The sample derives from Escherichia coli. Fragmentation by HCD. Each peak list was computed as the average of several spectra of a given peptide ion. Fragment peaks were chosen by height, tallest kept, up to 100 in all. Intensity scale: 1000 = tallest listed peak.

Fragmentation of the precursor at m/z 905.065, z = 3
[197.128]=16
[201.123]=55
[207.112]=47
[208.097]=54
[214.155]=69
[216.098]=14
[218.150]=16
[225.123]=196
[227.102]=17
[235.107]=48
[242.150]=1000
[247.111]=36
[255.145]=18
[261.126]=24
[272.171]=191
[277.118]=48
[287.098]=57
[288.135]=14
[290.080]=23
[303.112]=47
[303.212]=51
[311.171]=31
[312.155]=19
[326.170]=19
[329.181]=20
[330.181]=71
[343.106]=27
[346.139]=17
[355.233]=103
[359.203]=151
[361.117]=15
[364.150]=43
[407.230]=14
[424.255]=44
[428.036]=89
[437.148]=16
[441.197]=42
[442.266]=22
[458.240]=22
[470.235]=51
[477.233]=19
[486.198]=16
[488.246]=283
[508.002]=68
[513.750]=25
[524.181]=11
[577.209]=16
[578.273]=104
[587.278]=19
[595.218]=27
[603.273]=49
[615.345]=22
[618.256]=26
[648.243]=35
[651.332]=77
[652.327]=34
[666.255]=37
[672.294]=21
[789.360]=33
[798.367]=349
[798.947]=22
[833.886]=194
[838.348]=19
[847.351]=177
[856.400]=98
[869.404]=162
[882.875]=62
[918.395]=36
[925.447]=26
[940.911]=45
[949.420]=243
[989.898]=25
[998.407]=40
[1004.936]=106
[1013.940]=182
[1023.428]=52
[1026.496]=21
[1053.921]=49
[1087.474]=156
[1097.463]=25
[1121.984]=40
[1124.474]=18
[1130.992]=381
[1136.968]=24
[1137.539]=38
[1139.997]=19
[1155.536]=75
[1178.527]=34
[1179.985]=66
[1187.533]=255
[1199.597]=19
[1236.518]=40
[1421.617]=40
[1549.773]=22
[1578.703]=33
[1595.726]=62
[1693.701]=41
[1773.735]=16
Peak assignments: y2 +PR (272.171), y3 +S (359.203), y4 +E (488.246), y5 +D (603.273), y8 +PRS[+79.9663] (1023.428), y9 +T (1124.474), y14 (1693.701), y14++ (847.351), y15++ +A (882.875), y16++ +A (918.395), y17++ +C[+57.0215] (998.407), y20++ +SFE (1179.985), y21++ +I (1236.518), b2 +LQ (242.150), b3 +I (355.233), b4 +S (442.266), y2-NH3 (255.145), y4-H2O (470.235), y6-H3PO4 (672.294), y8-H3PO4 (925.447), y9-H3PO4 (1026.496), y9-H3PO4++ (513.750), y10-H3PO4 (1155.536), y10-H3PO4++ (578.273), y10-H2O++ (618.256), y14-H3PO4 (1595.726), y14-H3PO4++ (798.367), y14-H2O++ (838.348), y15-H3PO4++ (833.886), y16-H3PO4++ (869.404), y17-NH3++ (989.898), y18-H3PO4++ (1013.940), y18-H2O++ (1053.921), y19-H3PO4++ (1087.474), y20-H3PO4++ (1130.992), y21-H3PO4++ (1187.533), b2-NH3 (225.123), b4-H2O (424.255), a2 (214.155), internal-IS (201.123), internal-SF-CO (207.112), internal-PE (227.102), internal-SF (235.107), internal-FE (277.118), internal-EC[+57.0215] (290.080), internal-C[+57.0215]AA (303.112), internal-QIS-H2O (311.171), internal-PEV (326.170), internal-QIS (329.181), internal-EC[+57.0215]A-H2O (343.106), internal-SFE-H2O (346.139), internal-EC[+57.0215]A (361.117), internal-SFE (364.150), internal-FEC[+57.0215] (437.148), internal-PEVD (441.197), internal-ISFE (477.233), internal-SFEC[+57.0215] (524.181)
Likeliest peptide: LQISFEC[+57.0215]AAPEVDETPRS[+79.9663]DESPR
Match probability: 80%
Other contenders: LQISFEC[+57.0215]AAPEVDET[+79.9663]PRSDESPR 20%
Localization is not certain.
Species: Escherichia coli